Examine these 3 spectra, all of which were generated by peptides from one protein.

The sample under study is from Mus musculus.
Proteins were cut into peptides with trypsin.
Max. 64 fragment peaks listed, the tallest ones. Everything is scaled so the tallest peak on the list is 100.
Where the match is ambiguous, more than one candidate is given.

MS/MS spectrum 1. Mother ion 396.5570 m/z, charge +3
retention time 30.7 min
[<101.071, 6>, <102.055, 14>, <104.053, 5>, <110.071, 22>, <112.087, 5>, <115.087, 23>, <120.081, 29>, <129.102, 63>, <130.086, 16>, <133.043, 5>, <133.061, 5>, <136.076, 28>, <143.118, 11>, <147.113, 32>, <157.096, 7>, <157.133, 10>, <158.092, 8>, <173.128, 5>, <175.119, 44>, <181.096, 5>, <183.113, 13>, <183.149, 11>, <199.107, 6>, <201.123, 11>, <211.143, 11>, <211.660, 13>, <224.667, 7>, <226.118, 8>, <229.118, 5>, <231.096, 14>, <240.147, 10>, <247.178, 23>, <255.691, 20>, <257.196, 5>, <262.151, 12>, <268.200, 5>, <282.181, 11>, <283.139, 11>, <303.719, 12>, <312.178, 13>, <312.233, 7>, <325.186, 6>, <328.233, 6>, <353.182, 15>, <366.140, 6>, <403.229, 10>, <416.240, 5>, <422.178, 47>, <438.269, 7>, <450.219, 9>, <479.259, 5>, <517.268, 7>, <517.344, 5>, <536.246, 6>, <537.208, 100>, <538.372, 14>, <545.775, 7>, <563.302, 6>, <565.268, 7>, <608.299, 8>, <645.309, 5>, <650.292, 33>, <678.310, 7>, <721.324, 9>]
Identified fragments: 112.087 immonium R-NH3, 129.102 b2²⁺, 133.043 immonium C(cam), 158.092 y1-NH3, 175.119 y1, 257.196 b2, 262.151 y2, 282.181 int PLA, 422.178 y3, 537.208 y4, 538.372 b5, 650.292 y5, 721.324 y6
Putative peptide: KKPLALDC(cam)SR
Estimated confidence: 0.99
Could also be: none

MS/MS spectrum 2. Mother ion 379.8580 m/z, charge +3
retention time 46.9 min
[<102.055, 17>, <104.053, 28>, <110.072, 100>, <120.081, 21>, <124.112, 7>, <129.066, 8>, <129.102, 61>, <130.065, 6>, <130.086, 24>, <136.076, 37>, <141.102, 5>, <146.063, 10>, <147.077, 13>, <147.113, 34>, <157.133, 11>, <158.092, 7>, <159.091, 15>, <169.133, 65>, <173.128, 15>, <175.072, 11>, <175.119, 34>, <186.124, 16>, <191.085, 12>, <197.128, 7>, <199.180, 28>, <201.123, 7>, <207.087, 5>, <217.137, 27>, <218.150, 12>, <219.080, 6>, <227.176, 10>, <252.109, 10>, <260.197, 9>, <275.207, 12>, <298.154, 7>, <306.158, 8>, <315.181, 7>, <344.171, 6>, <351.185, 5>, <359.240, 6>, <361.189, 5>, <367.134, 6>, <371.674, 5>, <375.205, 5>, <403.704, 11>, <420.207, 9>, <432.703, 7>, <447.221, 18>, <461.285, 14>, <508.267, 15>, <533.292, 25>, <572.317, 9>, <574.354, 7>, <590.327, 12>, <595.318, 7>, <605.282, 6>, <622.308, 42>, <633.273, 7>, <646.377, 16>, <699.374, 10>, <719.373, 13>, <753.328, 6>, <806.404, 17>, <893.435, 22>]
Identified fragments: 102.055 immonium E, 104.053 immonium M, 129.102 y1-H2O, 130.086 y1-NH3, 147.113 y1, 159.091 immonium W, 217.137 a2, 275.207 y2, 351.185 y5-H2O²⁺, 403.704 y6²⁺, 447.221 y7²⁺, 461.285 y3, 572.317 y4-H2O, 590.327 y4, 719.373 y5, 806.404 y6, 893.435 y7
Putative peptide: LMSSEEWKK
Estimated confidence: 0.99
Could also be: none

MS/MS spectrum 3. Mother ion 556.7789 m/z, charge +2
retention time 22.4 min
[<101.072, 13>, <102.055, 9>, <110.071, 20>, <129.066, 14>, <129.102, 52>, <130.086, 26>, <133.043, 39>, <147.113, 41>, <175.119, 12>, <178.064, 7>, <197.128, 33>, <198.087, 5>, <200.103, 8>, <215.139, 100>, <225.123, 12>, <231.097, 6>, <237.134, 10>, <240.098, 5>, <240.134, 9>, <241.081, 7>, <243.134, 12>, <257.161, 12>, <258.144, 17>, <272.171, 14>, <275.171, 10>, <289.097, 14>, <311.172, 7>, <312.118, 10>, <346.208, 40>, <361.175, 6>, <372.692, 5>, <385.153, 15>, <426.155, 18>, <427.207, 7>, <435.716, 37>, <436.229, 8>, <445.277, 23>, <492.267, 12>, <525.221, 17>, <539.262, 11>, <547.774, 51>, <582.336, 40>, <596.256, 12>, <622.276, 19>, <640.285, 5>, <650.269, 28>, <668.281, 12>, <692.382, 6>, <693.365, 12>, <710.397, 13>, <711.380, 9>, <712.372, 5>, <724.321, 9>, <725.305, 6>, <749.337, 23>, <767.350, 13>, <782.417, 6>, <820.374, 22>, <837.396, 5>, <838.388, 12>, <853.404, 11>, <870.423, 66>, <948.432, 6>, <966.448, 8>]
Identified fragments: 101.072 immonium Q, 102.055 a1, 110.071 immonium H, 129.102 y1-H2O, 130.086 y1-NH3, 133.043 immonium C(cam), 147.113 y1, 200.103 int AQ, 215.139 a2, 225.123 b2-H2O, 237.134 int HV, 243.134 b2, 257.161 y2-H2O, 258.144 y2-NH3, 275.171 y2, 289.097 int C(cam)Q, 346.208 y3, 385.153 b3-H2O, 426.155 int C(cam)QH, 427.207 y7-NH3²⁺, 435.716 y7²⁺, 436.229 int QHVA, 445.277 y4, 525.221 int C(cam)QHV, 547.774 parent-H2O²⁺, 582.336 y5, 640.285 a5, 650.269 b5-H2O, 668.281 b5, 693.365 y6-NH3, 710.397 y6, 749.337 b6-H2O, 767.350 b6, 820.374 b7-H2O, 838.388 b7, 853.404 y7-NH3, 870.423 y7, 948.432 b8-H2O, 966.448 b8
Putative peptide: EIC(cam)QHVAQK
Estimated confidence: 0.99
Could also be: none

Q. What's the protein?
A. Unconventional myosin-VIIb (Myo7b, Q99MZ6).